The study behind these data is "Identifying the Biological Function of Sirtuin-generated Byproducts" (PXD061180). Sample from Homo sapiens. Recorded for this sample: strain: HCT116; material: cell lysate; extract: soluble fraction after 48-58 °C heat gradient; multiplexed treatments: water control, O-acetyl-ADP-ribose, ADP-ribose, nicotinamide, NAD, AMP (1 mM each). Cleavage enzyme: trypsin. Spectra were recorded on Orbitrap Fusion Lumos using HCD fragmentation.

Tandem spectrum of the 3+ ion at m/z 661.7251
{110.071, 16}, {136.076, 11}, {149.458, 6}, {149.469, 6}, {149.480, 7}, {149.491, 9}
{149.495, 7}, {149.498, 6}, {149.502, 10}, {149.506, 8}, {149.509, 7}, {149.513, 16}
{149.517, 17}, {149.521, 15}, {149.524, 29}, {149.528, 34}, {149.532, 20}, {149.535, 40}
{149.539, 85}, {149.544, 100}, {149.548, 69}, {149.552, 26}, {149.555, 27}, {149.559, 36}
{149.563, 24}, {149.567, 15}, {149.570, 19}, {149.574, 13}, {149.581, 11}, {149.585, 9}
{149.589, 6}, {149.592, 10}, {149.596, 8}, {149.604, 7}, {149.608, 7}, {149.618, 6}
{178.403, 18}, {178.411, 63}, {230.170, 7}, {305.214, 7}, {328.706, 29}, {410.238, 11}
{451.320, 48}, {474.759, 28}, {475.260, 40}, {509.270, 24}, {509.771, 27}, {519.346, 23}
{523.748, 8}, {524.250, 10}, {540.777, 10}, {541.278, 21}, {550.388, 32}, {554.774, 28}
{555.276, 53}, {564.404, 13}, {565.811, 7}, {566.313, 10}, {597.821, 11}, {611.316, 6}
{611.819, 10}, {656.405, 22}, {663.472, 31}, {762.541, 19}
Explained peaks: 110.071 H immonium | 136.076 Y immonium | 305.214 whole tag | 328.706 b(3)^2+ | 410.238 b(4)^2+ | 451.320 y(1) | 474.759 b(5)^2+ | 519.346 b(2) | 550.388 y(2) | 554.774 b(6)^2+ | 611.316 b(7)^2+ | 656.405 b(3) | 663.472 y(3) | 762.541 y(4)
ID: [TMTpro]-TLHYEC[Carbamidomethyl]IVLVK[TMTpro]
Est. probability: 0.99
Formula: C79[13C]14H153N17[15N]4O23S | Calculated mass: 1982.1520 Da | Bond coverage: 9 of 10 | Taxon: Homo sapiens | Measured neutral mass: 1982.153 Da